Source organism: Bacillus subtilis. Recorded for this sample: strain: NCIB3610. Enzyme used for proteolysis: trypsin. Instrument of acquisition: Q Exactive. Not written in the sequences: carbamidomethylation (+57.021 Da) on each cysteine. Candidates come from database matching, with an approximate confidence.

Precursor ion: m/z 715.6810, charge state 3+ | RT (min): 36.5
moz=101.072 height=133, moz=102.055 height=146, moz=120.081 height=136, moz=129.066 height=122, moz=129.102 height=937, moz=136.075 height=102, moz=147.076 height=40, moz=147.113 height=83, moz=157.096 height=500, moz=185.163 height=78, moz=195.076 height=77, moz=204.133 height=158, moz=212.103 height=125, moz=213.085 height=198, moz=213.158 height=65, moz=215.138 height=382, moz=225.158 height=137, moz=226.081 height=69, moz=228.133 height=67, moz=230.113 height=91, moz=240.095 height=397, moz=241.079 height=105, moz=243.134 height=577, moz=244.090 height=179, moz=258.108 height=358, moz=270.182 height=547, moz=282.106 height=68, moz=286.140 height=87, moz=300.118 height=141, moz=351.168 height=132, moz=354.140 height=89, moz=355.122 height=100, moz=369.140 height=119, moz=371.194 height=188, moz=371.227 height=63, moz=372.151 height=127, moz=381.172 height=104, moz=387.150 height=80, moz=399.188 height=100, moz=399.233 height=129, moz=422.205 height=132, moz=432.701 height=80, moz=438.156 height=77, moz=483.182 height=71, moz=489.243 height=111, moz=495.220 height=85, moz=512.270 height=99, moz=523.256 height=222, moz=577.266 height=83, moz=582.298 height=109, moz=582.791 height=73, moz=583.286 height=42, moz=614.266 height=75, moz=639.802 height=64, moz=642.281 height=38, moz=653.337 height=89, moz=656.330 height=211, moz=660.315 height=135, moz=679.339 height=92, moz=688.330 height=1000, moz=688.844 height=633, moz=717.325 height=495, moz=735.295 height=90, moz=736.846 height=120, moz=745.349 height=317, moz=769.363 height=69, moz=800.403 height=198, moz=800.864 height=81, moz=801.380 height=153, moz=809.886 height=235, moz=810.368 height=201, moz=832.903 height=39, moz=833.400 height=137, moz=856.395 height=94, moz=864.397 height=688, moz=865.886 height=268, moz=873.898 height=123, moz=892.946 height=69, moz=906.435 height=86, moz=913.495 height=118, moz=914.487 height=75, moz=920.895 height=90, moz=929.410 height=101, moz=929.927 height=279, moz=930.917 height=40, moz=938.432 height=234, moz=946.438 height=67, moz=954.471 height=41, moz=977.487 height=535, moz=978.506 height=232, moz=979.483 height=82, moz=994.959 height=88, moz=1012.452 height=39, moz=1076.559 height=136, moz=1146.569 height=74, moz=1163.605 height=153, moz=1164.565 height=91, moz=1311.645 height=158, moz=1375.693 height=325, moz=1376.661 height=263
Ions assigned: 147.113: y1 +K, 204.133: y2 +G, 351.168: y3 +M[Oxidation], 422.205: y4 +A, 523.256: y5 +T, 660.315: y6 +H, 717.325: y7 +G, 864.397: y8 +F, 432.701: y8(2+), 977.487: y9 +I, 489.243: y9(2+), 1076.559: y10 +V, 1163.605: y11 +S, 582.298: y11(2+), 639.802: y12(2+) +D, 1375.693: y13 +P, 688.330: y13(2+), 745.349: y14(2+) +N, 809.886: y15(2+) +E, 873.898: y16(2+) +Q, 938.432: y17(2+) +E, 994.959: y18(2+) +I, 157.096: b2 +GV, 270.182: b3 +I, 656.330: b6 +EQE, 653.337: y7-CH4SO, 800.403: y8-CH4SO, 1146.569: y11-NH3, 679.339: y13-H2O(2+), 736.846: y14-NH3(2+), 800.864: y15-H2O(2+), 801.380: y15-NH3(2+), 929.410: y17-H2O(2+), 929.927: y17-NH3(2+), 129.102: a2, 185.163: internal VI-CO, 212.103: internal NP, 213.085: internal PD, 213.158: internal VI, 215.138: internal IE-CO, 226.081: internal EN-H2O, 230.113: internal EQ-CO, 240.095: internal EQ-H2O, 243.134: internal IE, 244.090: internal EN, 258.108: internal EQ, 282.106: internal PDS-H2O, 300.118: internal PDS, 354.140: internal QEN-H2O, 369.140: internal EQE-H2O, 371.194: internal IEQ, 372.151: internal QEN, 387.150: internal EQE, 399.188: internal PDSV, 512.270: internal PDSVI, 101.072: Imm-Q, 102.055: Imm-E, 120.081: Imm-F
Candidate peptides:
1. GVIEQENPDSVIFGHTAM[Oxidation]GK [99%]
Chemical formula: C92H145N25O32S
Cleavages seen: 18 of 19
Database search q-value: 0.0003
Neutral mass: 2144.021 Da